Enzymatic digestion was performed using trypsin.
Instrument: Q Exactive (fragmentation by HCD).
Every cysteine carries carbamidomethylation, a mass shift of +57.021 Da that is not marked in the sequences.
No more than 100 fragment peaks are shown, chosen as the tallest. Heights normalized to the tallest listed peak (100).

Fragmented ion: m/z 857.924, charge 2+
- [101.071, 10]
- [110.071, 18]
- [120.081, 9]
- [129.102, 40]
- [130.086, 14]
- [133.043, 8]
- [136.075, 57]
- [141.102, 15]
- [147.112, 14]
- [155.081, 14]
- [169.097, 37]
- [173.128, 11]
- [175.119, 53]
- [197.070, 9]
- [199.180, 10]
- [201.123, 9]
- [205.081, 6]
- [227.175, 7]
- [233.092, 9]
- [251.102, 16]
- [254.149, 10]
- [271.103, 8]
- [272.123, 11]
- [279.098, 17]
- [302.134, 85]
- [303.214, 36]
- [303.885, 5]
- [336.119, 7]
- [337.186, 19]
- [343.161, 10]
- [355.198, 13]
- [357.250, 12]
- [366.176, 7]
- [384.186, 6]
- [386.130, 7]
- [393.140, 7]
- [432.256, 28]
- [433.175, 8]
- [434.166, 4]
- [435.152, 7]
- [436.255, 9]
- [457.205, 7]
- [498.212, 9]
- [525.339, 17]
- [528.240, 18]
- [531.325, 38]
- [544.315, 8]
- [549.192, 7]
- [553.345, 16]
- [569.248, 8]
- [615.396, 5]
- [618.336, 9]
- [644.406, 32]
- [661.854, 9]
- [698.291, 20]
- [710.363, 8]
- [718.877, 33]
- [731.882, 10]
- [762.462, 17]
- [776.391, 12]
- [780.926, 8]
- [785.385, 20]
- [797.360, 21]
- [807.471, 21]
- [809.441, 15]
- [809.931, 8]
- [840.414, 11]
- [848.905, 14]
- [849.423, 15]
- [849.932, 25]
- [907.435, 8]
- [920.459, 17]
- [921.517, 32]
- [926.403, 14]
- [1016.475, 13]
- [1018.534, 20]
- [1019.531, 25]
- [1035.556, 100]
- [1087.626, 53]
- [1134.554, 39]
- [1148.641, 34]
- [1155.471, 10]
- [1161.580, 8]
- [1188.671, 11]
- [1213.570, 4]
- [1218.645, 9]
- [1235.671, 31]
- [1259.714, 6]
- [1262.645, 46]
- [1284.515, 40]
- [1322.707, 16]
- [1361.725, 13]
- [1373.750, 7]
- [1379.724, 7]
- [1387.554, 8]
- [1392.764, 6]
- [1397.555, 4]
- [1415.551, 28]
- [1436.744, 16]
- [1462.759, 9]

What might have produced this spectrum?
YDGGSSINNYIVEKR (99%)

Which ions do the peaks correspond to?
y8 at 1035.56, immonium Y at 136.08, y1 at 175.12, y4 at 531.33, y2 at 303.21, y9 at 1148.64, y13++ at 718.88, y5 at 644.41, y7 at 921.52, y10 at 1235.67, y3 at 432.26, y8-NH3 M+1 at 1019.53, y6 at 807.47, y8-NH3 at 1018.53, b2 at 279.10, y11 at 1322.71, y13 at 1436.74, a2 at 251.10, y12-H2O at 1361.73, y14++ at 776.39, y11++ at 661.85, y10++ at 618.34, y10-NH3 at 1218.65, y13-NH3++ at 710.36, y12 at 1379.72, b4 at 393.14, b6-H2O at 549.19, b3 at 336.12